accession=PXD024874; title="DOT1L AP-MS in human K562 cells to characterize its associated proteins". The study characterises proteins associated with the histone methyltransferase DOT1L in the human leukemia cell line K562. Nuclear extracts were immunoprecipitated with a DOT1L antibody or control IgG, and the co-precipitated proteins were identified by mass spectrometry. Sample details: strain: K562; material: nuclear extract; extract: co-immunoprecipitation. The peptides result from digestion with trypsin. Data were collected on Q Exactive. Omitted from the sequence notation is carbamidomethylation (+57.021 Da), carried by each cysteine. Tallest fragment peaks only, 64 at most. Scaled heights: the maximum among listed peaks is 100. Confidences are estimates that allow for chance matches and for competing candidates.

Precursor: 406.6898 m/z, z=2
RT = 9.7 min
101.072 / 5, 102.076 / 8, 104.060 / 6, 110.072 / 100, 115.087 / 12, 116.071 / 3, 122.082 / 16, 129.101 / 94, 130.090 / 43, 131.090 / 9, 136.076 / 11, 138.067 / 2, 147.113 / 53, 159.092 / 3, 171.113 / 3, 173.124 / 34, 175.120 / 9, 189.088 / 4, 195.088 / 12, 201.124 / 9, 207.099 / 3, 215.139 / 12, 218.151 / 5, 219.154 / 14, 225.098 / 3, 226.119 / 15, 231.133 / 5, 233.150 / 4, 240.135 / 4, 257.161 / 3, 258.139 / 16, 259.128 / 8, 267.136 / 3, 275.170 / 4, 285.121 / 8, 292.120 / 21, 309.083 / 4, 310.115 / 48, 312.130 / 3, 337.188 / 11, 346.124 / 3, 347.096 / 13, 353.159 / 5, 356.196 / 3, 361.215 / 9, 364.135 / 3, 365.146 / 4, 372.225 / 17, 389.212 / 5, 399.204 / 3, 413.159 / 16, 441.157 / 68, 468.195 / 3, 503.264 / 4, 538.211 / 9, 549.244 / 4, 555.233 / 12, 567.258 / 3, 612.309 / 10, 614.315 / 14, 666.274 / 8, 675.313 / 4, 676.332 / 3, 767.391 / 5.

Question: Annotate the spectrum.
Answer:
immonium H: 110.072
y1-H2O: 129.101
b4: 441.157
y1: 147.113
b3: 310.115
y3: 372.225
a4: 413.159
b2: 195.088
b5: 538.211
b6: 666.274
immonium Q: 101.072
y6: 675.313
y4: 503.264
y2: 275.170
y2-H2O: 257.161

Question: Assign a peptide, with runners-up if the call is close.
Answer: HGDMPQK, secure